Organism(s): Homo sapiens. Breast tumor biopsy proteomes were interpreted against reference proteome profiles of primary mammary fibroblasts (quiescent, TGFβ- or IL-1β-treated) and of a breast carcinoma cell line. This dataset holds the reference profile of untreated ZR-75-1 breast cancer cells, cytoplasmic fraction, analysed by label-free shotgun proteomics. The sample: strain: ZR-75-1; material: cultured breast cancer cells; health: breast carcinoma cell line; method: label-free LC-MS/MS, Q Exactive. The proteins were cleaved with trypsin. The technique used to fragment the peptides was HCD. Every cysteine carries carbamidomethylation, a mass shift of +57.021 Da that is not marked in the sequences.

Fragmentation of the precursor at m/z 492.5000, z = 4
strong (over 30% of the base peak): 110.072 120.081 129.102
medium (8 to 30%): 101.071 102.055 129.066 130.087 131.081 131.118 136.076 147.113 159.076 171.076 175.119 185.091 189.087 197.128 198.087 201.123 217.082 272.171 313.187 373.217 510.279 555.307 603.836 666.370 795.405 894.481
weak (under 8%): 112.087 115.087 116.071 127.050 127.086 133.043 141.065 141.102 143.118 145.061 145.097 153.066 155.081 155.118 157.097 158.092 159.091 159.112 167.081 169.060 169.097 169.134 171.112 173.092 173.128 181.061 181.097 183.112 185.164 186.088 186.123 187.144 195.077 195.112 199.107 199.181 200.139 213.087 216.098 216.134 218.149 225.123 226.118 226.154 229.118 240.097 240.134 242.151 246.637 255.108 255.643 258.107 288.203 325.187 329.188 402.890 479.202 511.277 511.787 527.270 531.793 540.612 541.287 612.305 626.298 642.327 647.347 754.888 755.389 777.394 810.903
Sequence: TDLQ[Deamidated]GSASPSKVEGVHTPR
Reliability: 90%
Not ruled out: TDLQGSASPSKVEGVHTPR at M+1 (prob. 5%)
The 1 Da shift has two readings: isotope or deamidation.
Mods: deamidation on Q4
Elemental formula: C82H135N25O31
Precursor error: -2.4 ppm
Backbone bonds with an ion: 13 of 18
From protein: Phosphofurin acidic cluster sorting protein 1 (PACS1, Q6VY07)
Position in protein: 488-506
Protein's organism: Homo sapiens
Precursor neutral mass: 1965.971 Da
Peak annotations for the first candidate:
m/z 175.119: y1 +R
m/z 272.171: y2 +P
m/z 373.217: y3 +T
m/z 510.279: y4 +H
m/z 255.643: y4²⁺
m/z 666.370: y6 +GV
m/z 795.405: y7 +E
m/z 894.481: y8 +V
m/z 511.787: y9²⁺ +K
m/z 555.307: y10²⁺ +S
m/z 603.836: y11²⁺ +P
m/z 402.890: y11³⁺
m/z 647.347: y12²⁺ +S
m/z 754.888: y15²⁺ +GSA
m/z 217.082: b2 +TD
m/z 158.092: y1-NH3
m/z 246.637: y4-H2O²⁺
m/z 777.394: y7-H2O
m/z 810.903: y16-NH3²⁺
m/z 189.087: a2
m/z 198.087: int. GSA-H2O
m/z 216.098: int. GSA
m/z 313.187: int. PSK
m/z 102.055: imm. E
m/z 110.072: imm. H
m/z 112.087: imm. R-NH3
m/z 755.389: y15²⁺+i